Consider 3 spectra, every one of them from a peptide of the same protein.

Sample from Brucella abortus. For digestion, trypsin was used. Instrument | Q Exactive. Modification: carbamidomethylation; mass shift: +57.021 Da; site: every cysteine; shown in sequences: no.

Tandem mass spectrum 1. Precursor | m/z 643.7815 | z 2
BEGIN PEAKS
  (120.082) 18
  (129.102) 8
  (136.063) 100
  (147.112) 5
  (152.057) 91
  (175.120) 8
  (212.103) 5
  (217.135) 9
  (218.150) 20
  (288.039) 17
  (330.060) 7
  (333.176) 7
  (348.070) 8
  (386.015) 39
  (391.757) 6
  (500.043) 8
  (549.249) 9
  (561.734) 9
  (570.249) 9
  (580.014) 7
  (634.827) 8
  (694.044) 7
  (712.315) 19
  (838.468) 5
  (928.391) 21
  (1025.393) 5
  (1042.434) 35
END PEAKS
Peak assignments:
y1 +K	147.112
y2 +A	218.150
y3 +D	333.176
y5 +TD	549.249
y6 +Y	712.315
y8 +SE	928.391
y9 +N	1042.434
y10 2+ +P	570.249
y1-H2O	129.102
y10-NH3 2+	561.734
a2	217.135
immonium F	120.082
Likeliest peptide: FPNSEYTDDAK
Confidence: near certain, 99%

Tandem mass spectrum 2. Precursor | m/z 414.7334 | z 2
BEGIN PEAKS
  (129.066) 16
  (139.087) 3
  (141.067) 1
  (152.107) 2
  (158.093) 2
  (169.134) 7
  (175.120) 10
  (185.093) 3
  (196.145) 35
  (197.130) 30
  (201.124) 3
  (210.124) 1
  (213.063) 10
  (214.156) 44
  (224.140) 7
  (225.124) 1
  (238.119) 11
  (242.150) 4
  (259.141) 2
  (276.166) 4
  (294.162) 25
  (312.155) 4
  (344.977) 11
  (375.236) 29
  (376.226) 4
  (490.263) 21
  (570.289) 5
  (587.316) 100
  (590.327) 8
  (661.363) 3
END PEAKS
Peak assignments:
y1 +R	175.120
y2 +T	276.166
y3 +V	375.236
y4 +D	490.263
y5 +P	587.316
y5 2+	294.162
b2 +QI	242.150
y1-NH3	158.093
y2-NH3	259.141
y5-NH3	570.289
b2-H2O	224.140
b2-NH3	225.124
a2	214.156
int VT	201.124
int PDV	312.155
Likeliest peptide: QIPDVTR
Confidence: near certain, 99%

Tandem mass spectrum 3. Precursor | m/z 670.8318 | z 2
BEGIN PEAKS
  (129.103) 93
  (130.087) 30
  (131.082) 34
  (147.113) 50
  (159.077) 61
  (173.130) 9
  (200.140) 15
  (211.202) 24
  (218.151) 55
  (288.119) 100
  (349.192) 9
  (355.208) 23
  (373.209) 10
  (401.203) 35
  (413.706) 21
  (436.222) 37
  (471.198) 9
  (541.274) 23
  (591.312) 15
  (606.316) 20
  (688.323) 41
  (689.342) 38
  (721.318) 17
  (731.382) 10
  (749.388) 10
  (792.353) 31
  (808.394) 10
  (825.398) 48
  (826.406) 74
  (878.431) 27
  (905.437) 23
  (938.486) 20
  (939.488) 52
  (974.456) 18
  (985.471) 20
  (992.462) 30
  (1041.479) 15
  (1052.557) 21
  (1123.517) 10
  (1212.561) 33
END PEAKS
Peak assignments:
y1 +K	147.113
y2 +A	218.151
y3 +M	349.192
y4 +S	436.222
y7 +EAI	749.388
y8 +E	878.431
y11 +GNY	1212.561
b6	721.318
b7 +A	792.353
b8 +I	905.437
b9 +S	992.462
b10 +M	1123.517
y1-H2O	129.103
y1-NH3	130.087
y2-H2O	200.140
y7-H2O	731.382
b9-H2O	974.456
Likeliest peptide: KGNYEEAISMAK
Confidence: near certain, 99%
Likely co-fragmented peptide: SAEILHFGEHAK (2+, m/z 669.85): b2 159.077, b3 288.119, y3 355.208, b4 401.203, y5 541.274, y7 825.398, y8 938.486

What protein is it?
Outer membrane protein assembly factor BamD (comL, Q57C87).

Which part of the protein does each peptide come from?
KGNYEEAISMAK (97-108), QIPDVTR (134-140), FPNSEYTDDAK (159-169).

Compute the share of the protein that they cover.
covered=30; length=287 residues; coverage=10%